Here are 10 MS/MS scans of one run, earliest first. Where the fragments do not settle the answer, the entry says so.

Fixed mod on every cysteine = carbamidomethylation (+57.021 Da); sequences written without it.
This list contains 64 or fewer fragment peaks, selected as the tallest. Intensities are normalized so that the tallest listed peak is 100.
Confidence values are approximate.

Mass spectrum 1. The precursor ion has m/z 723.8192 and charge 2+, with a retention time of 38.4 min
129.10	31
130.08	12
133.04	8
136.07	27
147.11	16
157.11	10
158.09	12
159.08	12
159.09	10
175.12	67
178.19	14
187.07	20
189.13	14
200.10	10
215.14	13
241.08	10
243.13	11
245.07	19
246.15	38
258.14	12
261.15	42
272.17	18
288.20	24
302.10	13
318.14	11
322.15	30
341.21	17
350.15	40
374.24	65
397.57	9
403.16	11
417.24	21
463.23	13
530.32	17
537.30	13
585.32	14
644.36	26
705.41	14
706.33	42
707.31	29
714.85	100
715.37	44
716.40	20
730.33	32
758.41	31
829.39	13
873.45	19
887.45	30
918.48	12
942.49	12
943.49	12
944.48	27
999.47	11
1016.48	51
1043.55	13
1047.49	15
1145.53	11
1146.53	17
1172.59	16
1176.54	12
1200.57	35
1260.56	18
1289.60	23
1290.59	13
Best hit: GEDEEENNLE[Methyl]VR
Certainty: tentative, 45%
Other contenders: GEDEEENNLEVR[Methyl] (tentative, 40%)
Positional isomers that this scan does not fully resolve.
Peak identities for the leading candidate:
m/z 157.11: y_1-H2O
m/z 158.09: y_1-NH3
m/z 159.08: a_2
m/z 175.12: y_1
m/z 187.07: b_2
m/z 302.10: b_3
m/z 417.24: y_3
m/z 530.32: y_4
m/z 644.36: y_5
m/z 758.41: y_6
m/z 887.45: y_7
m/z 999.47: y_8-NH3
m/z 1016.48: y_8
m/z 1145.53: y_9
m/z 1260.56: y_10

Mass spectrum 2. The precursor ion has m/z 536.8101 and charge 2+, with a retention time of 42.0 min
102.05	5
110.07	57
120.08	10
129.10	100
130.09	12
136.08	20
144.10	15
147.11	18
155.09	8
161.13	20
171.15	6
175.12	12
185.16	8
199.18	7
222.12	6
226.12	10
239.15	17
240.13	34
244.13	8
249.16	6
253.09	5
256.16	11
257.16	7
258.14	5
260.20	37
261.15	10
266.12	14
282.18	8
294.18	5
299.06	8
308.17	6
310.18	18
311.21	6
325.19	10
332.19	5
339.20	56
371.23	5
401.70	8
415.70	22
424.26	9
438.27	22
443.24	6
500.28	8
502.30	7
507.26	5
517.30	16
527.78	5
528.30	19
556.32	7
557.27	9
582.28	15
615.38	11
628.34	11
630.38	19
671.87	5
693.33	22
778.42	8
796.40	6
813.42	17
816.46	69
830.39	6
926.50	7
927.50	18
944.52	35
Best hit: KQWLADALK
Certainty: firm, 99%
Other contenders: n/a
Peak identities:
m/z 129.10: y_1-H2O
m/z 130.09: y_1-NH3
m/z 147.11: y_1
m/z 239.15: b_2-H2O
m/z 240.13: b_2-NH3
m/z 257.16: b_2
m/z 260.20: y_2
m/z 443.24: b_3
m/z 517.30: y_5
m/z 528.30: precursor-NH3++
m/z 556.32: b_4
m/z 630.38: y_6
m/z 796.40: b_7-NH3
m/z 813.42: b_7
m/z 816.46: y_7
m/z 926.50: b_8
m/z 927.50: y_8-NH3
m/z 944.52: y_8

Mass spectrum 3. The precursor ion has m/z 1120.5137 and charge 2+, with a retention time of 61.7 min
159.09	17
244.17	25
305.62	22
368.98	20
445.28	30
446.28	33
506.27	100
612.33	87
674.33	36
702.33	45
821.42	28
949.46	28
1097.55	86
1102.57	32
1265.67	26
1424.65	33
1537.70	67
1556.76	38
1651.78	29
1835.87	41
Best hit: KCN[Deamidated]GGAINCTNVQISDSPFR selected as M+1
Certainty: good, 90%
Other contenders: n/a
Peak identities:
m/z 506.27: y_4
m/z 674.33: a_7
m/z 702.33: b_7
m/z 821.42: y_7
m/z 1537.70: y_13
m/z 1835.87: y_17

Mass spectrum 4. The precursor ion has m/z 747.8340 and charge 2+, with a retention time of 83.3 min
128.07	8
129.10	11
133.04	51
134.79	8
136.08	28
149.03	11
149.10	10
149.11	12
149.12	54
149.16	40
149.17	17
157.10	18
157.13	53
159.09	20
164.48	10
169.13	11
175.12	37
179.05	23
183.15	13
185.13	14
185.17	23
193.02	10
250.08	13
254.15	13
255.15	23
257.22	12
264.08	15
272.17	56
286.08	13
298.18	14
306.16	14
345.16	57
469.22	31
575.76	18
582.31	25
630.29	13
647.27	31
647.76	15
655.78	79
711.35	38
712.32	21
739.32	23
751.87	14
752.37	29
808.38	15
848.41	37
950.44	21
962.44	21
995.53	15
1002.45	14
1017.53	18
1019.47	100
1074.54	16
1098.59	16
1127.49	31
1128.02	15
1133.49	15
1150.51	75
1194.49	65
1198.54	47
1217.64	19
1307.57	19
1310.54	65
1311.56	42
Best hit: ALCMGNHELYMR
Certainty: firm, 99%
Other contenders: n/a
Peak identities:
m/z 133.04: imm. C(cam)
m/z 136.08: imm. Y
m/z 157.13: a_2
m/z 175.12: y_1
m/z 185.13: b_2
m/z 306.16: y_2
m/z 345.16: b_3
m/z 469.22: y_3
m/z 575.76: y_9++
m/z 582.31: y_4
m/z 647.27: b_6
m/z 655.78: y_10++
m/z 711.35: y_5
m/z 712.32: y_11++
m/z 739.32: precursor-NH3++
m/z 848.41: y_6
m/z 962.44: y_7
m/z 1002.45: y_8-NH3
m/z 1019.47: y_8
m/z 1133.49: y_9-NH3
m/z 1150.51: y_9
m/z 1310.54: y_10

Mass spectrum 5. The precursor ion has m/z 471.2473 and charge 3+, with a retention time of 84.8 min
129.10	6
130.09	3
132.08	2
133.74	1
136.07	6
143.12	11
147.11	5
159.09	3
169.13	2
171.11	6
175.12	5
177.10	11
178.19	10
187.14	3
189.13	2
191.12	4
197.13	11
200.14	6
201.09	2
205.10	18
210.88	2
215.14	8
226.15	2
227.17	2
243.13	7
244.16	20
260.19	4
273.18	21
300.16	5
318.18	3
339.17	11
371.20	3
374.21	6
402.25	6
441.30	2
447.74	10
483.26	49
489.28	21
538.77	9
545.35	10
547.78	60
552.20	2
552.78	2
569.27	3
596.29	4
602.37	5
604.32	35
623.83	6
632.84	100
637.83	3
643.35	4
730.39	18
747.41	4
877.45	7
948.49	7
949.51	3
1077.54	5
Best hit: FGLEAFSDSLR[Methyl]R
Certainty: fair, 80%
Other contenders: FGLEAFSDSLRR[Methyl] (speculative, 10%)
Positional isomers that this scan does not fully resolve.
Peak identities for the leading candidate:
m/z 143.12: int. GL-CO
m/z 171.11: int. GL
m/z 175.12: y_1
m/z 177.10: a_2
m/z 201.09: int. EA
m/z 205.10: b_2
m/z 215.14: int. LE-CO
m/z 243.13: int. LE
m/z 273.18: y_4++
m/z 300.16: int. GLE
m/z 318.18: b_3
m/z 371.20: int. GLEA
m/z 374.21: y_6++
m/z 441.30: y_3-NH3
m/z 447.74: y_7++
m/z 483.26: y_8++
m/z 538.77: y_9-H2O++
m/z 545.35: y_4
m/z 547.78: y_9++
m/z 604.32: y_10++
m/z 623.83: y_11-H2O++
m/z 632.84: y_11++
m/z 643.35: y_5-NH3
m/z 730.39: y_6-NH3
m/z 747.41: y_6
m/z 877.45: y_7-NH3
m/z 948.49: y_8-NH3
m/z 1077.54: y_9-NH3

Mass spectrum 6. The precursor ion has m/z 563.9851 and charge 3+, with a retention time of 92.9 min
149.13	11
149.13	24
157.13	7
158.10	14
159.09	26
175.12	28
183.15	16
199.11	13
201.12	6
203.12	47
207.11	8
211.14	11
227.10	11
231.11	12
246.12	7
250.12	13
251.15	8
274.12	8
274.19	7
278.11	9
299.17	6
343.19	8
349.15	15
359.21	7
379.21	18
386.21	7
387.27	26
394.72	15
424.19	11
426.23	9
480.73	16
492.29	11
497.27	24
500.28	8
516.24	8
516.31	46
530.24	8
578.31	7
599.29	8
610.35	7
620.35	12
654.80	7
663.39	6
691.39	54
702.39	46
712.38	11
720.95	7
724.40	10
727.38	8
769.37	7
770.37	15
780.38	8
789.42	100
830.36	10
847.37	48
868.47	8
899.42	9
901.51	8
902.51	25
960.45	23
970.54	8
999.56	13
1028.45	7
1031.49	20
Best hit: LQHIQAPLSWELVR
Certainty: firm, 99%
Other contenders: n/a
Peak identities:
m/z 159.09: imm. W
m/z 175.12: y_1
m/z 183.15: int. PL-CO
m/z 201.12: int. LS
m/z 211.14: int. PL
m/z 246.12: int. SW-CO
m/z 251.15: int. HI
m/z 274.12: int. SW
m/z 274.19: y_2
m/z 343.19: y_5-NH3++
m/z 379.21: b_3
m/z 386.21: b_7-NH3++
m/z 387.27: y_3
m/z 394.72: b_7++
m/z 492.29: b_4
m/z 500.28: y_8++
m/z 516.24: int. LSWE
m/z 516.31: y_4
m/z 620.35: b_5
m/z 663.39: a_6
m/z 691.39: b_6
m/z 702.39: y_5
m/z 789.42: y_6
m/z 901.51: b_8
m/z 902.51: y_7
m/z 970.54: b_9-H2O
m/z 999.56: y_8

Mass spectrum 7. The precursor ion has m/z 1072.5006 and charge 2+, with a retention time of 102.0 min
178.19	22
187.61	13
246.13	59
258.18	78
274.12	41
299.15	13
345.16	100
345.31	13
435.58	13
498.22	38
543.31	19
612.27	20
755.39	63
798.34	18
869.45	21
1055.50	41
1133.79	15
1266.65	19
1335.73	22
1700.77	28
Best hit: no confident match

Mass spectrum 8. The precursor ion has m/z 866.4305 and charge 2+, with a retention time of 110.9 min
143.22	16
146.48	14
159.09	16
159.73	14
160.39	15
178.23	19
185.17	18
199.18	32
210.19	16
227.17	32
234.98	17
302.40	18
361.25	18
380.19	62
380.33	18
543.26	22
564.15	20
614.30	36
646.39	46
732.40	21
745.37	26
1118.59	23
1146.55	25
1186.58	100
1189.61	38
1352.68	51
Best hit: LEHYALEDDPLAAFK
Certainty: good, 90%
Other contenders: n/a
Peak identities:
m/z 380.19: b_3
m/z 543.26: b_4
m/z 614.30: b_5
m/z 646.39: y_6
m/z 745.37: y_13++
m/z 1118.59: y_10
m/z 1189.61: y_11
m/z 1352.68: y_12

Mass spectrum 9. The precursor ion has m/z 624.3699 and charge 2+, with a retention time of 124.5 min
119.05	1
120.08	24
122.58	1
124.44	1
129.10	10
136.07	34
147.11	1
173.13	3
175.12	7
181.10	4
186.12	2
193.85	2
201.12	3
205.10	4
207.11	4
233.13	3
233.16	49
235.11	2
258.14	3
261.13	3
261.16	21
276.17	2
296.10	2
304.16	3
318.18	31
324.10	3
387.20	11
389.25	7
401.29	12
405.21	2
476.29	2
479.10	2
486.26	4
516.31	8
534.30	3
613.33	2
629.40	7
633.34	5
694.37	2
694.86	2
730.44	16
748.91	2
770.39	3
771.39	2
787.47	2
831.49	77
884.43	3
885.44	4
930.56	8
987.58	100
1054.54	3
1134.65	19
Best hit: IFGVTTLDIVR[Methyl]
Certainty: speculative, 25%
Other contenders: IFGVTTLD[Methyl]IVR (speculative, 25%)
Positional isomers that this scan does not fully resolve.
Peak identities for the leading candidate:
m/z 120.08: imm. F
m/z 173.13: int. VT-CO
m/z 201.12: int. VT
m/z 205.10: int. FG
m/z 233.16: a_2
m/z 258.14: int. GVT
m/z 261.16: b_2
m/z 304.16: int. FGV
m/z 318.18: b_3
m/z 401.29: y_3
m/z 405.21: int. FGVT
m/z 516.31: y_4
m/z 629.40: y_5
m/z 730.44: y_6
m/z 831.49: y_7
m/z 930.56: y_8
m/z 987.58: y_9
m/z 1134.65: y_10

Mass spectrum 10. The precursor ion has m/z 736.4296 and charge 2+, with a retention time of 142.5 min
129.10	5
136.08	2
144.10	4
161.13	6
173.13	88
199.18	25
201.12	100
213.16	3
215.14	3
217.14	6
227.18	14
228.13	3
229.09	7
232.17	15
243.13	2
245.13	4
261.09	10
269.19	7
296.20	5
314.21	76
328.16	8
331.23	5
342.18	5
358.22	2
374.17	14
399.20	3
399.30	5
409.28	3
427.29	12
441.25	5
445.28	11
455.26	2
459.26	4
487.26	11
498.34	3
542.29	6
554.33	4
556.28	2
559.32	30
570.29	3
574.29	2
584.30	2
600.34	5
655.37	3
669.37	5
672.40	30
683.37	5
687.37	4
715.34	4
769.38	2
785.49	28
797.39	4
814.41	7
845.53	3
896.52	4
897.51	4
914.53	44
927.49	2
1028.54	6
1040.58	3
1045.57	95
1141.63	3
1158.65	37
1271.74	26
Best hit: none found

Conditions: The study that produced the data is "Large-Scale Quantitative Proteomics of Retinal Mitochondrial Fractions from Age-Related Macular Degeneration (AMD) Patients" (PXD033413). Sample organism: Homo sapiens. Recorded for this sample: material: retinal pigment epithelium, organelle-enriched fraction; clinical group: early AMD (Minnesota Grading System stage 2). Protein cleavage by trypsin. The mass spectrometer used for acquisition was Orbitrap Fusion Lumos.